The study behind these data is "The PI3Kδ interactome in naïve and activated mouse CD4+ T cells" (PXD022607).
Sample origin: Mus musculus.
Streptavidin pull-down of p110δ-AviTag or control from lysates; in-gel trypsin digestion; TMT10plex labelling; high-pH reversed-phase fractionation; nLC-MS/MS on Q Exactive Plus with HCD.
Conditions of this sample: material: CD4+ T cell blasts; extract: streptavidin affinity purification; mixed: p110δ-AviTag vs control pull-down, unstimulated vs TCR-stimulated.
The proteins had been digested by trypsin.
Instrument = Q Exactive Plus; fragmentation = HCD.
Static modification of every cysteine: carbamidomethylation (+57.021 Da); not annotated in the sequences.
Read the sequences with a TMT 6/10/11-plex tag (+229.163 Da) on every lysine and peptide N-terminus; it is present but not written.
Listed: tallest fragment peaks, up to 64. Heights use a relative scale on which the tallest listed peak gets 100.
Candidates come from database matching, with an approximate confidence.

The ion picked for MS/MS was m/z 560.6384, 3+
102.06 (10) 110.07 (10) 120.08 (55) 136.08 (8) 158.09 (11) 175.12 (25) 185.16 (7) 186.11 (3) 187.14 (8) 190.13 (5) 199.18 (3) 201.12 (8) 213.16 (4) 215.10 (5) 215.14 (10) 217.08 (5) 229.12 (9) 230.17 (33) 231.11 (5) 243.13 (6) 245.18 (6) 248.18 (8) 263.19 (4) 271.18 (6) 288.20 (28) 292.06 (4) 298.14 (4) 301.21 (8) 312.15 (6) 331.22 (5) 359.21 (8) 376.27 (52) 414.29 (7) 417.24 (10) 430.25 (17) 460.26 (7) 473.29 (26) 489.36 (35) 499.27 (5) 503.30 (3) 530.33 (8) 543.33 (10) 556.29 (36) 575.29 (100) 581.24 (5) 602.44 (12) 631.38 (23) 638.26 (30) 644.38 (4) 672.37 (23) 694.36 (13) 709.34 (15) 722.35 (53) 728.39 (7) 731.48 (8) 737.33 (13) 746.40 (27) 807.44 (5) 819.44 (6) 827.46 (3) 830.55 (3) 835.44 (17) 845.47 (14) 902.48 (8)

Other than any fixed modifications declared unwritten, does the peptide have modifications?
Modifications to report: none.

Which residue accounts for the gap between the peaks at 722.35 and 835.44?
Measured gap 113.09 versus residue mass 113.08: a match to leucine or isoleucine (L/I).

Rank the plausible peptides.
TEDFIVDTLELR, confident

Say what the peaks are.
| m/z | ion |
|---|---|
| 175.12 | y1 |
| 288.20 | y2 |
| 417.24 | y3 |
| 530.33 | y4 |
| 631.38 | y5 |
| 746.40 | y6 |
| 845.47 | y7 |
| 331.22 | b1 |
| 460.26 | b2 |
| 575.29 | b3 |
| 722.35 | b4 |
| 835.44 | b5 |
| 158.09 | y1-NH3 |
| 271.18 | y2-NH3 |
| 728.39 | y6-H2O |
| 827.46 | y7-H2O |
| 694.36 | a4 |
| 807.44 | a5 |
| 185.16 | internal-IV-CO |
| 187.14 | internal-TL-CO |
| 213.16 | internal-IV |
| 215.10 | internal-VD |
| 215.14 | internal-TL |
| 217.08 | internal-DT |
| 243.13 | internal-LE |
| 102.06 | immonium E |
| 120.08 | immonium F |
| 230.17 | intact tag |